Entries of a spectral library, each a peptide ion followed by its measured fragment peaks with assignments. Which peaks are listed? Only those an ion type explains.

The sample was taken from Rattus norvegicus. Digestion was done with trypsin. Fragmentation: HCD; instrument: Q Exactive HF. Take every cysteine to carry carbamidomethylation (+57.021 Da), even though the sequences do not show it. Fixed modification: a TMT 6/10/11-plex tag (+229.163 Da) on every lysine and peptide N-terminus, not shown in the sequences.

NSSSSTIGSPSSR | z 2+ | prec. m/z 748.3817
158.092,"14" y1-NH3 | 175.119,"54" y1 | 230.171,"100" whole tag | 344.215,"37" b1 | 429.211,"44" y4-NH3
431.246,"25" b2 | 446.237,"15" y4 | 739.379,"63" precursor-H2O++ | 739.877,"70" precursor-NH3++ | 793.387,"23" b6
1050.530,"37" b9 | 1152.553,"25" y12
Reliability: 0.99

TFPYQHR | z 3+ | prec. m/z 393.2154
101.072,"8" imm(Q) | 110.072,"100" imm(H) | 112.087,"8" imm(R-NH3) | 120.081,"47" imm(F) | 136.076,"7" imm(Y)
158.093,"8" y1-NH3 | 175.119,"41" y1 | 230.171,"71" whole tag | 303.224,"6" a1 | 312.178,"17" y2
331.218,"28" b1 | 423.211,"9" y3-NH3 | 440.237,"28" y3 | 450.291,"9" a2 | 478.287,"88" b2
586.277,"5" y4-NH3 | 603.301,"18" y4 | 738.405,"5" b4
Reliability: 0.99

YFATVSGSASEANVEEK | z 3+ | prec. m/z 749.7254
102.055,"4" imm(E) | 159.076,"4" int(SA) | 186.088,"7" int(AN) | 199.071,"5" int(SE-H2O) | 217.082,"11" int(SE)
230.170,"17" whole tag | 270.107,"4" int(ASE-H2O) | 288.120,"6" int(ASE) | 376.276,"36" y1 | 393.233,"5" b1
487.308,"4" y2-H2O | 505.320,"44" y2 | 540.300,"4" b2 | 611.342,"14" b3 | 616.352,"11" y3-H2O
634.362,"100" y3 | 694.379,"11" b4-H2O | 712.388,"30" b4 | 733.431,"23" y4 | 793.443,"11" b5-H2O
811.456,"42" b5 | 830.448,"7" y5-NH3 | 847.474,"34" y5 | 898.489,"17" b6 | 901.486,"6" y6-NH3
918.512,"22" y6 | 955.505,"10" b7 | 1024.531,"11" b8-H2O | 1030.526,"4" y7-NH3 | 1042.536,"14" b8
1047.547,"5" y7 | 1095.572,"8" b9-H2O | 1113.582,"9" b9 | 1134.585,"9" y8 | 1200.605,"5" b10
Reliability: 0.99